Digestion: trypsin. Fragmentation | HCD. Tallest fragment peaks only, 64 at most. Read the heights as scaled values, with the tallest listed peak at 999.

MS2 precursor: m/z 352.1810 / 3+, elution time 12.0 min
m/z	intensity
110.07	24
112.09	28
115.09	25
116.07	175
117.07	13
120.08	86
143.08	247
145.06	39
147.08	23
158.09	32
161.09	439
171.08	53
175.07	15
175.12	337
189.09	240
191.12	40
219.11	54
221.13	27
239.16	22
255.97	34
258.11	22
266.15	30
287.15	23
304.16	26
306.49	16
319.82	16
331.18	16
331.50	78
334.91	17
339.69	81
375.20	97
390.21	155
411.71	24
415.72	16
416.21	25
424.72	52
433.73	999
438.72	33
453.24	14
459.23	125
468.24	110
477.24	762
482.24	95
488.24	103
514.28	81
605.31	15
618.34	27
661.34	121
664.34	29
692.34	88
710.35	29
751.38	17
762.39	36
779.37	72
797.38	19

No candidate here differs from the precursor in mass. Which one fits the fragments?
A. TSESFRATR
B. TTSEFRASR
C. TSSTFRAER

C, peptide TSSTFRAER. b and y ion matches: 5 for A, 2 for B and 10 for C.

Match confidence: almost certain
Interpreted peaks:
  433.73 y7++
  477.24 y8++
  161.09 a2
  175.12 y1
  189.09 b2
  390.21 y6++
  661.34 y5-NH3
  468.24 y8-H2O++
  375.20 y3
  120.08 imm F
  339.69 y5++
  514.28 y4-NH3
  171.08 b2-H2O
  424.72 y7-H2O++
  762.39 y6-NH3
  158.09 y1-NH3
  266.15 y4++
  112.09 imm R-NH3
  304.16 y2
  147.08 int. SS-CO
  258.11 b3-H2O
  751.38 b7
  331.18 y5-NH3++
  175.07 int. SS